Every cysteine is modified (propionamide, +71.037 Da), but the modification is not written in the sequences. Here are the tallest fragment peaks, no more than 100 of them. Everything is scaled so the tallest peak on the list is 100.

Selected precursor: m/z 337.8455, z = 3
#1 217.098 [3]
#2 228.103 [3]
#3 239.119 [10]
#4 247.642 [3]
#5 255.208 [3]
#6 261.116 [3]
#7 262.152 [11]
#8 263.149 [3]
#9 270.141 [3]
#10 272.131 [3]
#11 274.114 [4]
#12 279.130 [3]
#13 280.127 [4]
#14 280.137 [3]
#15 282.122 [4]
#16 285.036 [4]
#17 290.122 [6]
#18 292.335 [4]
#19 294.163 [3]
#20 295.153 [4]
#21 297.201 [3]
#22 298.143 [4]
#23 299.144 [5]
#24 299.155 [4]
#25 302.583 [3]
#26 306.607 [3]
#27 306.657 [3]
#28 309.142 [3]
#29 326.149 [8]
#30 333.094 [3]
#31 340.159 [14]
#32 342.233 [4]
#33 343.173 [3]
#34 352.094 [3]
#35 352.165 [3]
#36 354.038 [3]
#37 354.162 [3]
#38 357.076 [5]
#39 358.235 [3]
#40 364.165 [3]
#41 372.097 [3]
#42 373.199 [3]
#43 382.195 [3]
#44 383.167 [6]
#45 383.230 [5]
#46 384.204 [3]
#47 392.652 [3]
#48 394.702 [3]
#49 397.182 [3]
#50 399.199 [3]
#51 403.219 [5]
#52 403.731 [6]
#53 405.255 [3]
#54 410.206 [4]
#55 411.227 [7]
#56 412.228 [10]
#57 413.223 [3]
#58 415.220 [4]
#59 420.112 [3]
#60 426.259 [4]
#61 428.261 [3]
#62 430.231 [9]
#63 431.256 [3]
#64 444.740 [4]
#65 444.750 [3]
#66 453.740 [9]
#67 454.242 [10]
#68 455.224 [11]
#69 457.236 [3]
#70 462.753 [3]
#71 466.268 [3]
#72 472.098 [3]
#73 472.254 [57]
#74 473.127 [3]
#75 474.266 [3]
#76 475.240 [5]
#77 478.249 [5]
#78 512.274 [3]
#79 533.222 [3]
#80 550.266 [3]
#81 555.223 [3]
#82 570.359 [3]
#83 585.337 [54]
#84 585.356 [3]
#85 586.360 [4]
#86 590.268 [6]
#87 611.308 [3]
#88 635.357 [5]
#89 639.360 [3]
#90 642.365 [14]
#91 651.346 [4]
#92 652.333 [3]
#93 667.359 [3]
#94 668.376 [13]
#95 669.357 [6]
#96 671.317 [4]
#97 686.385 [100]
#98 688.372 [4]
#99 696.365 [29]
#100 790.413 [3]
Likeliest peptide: STHTLD[Dehydrated]LSR, probability 85%
Modified residues: dehydration on D6
Calculated mass: 1010.5145 Da
Explained intensity: 47%
Backbone bonds with an ion: 6 of 8
Observed mass: 1010.515 Da
Order taken from the database: D6-L7, S8-R9
Ion assignments: y6 at 686.39, y4 at 472.25, y5 at 585.34, y6-H2O at 668.38, y4-NH3 at 455.22, y2 at 262.15, y7(2+) at 412.23, y4-H2O at 454.24, y8-H2O(2+) at 453.74, b3 at 326.15, LD[Dehydrated]LS internal at 411.23, y6-NH3 at 669.36, y7-H2O(2+) at 403.22, D[Dehydrated]LS internal at 298.14, b8-H2O(2+) at 410.21, y8(2+) at 462.75

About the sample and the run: The sample material stems from Homo sapiens. Sample details: material: cerebral cortex; clinical group: Alzheimer disease; extract: sarkosyl-insoluble fraction. Proteins were cut into peptides with trypsin. Acquisition was done on timsTOF Pro.